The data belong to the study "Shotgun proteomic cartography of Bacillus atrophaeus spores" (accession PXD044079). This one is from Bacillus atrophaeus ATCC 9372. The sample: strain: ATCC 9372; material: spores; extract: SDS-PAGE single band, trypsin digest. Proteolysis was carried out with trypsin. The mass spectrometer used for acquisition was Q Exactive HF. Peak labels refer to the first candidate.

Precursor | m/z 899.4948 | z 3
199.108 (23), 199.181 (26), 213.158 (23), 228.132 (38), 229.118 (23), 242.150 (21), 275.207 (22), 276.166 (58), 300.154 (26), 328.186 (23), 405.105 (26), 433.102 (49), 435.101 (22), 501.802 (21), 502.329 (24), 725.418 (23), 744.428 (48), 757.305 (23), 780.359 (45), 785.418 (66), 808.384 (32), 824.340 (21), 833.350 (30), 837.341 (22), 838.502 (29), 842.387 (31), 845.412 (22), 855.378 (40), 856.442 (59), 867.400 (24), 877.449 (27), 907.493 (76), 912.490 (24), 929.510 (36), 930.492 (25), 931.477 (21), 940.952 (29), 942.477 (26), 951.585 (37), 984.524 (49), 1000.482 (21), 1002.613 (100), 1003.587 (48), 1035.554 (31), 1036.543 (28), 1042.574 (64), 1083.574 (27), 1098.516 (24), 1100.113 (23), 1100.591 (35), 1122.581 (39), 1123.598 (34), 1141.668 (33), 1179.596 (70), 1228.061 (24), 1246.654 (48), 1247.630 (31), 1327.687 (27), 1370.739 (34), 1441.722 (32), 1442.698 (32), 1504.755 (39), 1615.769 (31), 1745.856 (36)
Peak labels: [(199.108, "b2"), (275.207, "y2"), (501.802, "y8 2+"), (725.418, "b7"), (808.384, "y13-NH3 2+"), (838.502, "b8"), (951.585, "b9"), (1246.654, "y10"), (1504.755, "y12"), (1615.769, "y13-NH3")]
Peptide call: TPLSVINLIIQEEDEPIFEQIKK [90%]
Chemical formula: C123H202N28O39
Share of listed intensity explained: 14%
Likely interfering peptide: TKLVNEMILVLDFGSQYNQLITR (3+, m/z 899.16): y2 276.166, y7 907.493, b8 929.510, y8 1035.554, b10 1141.668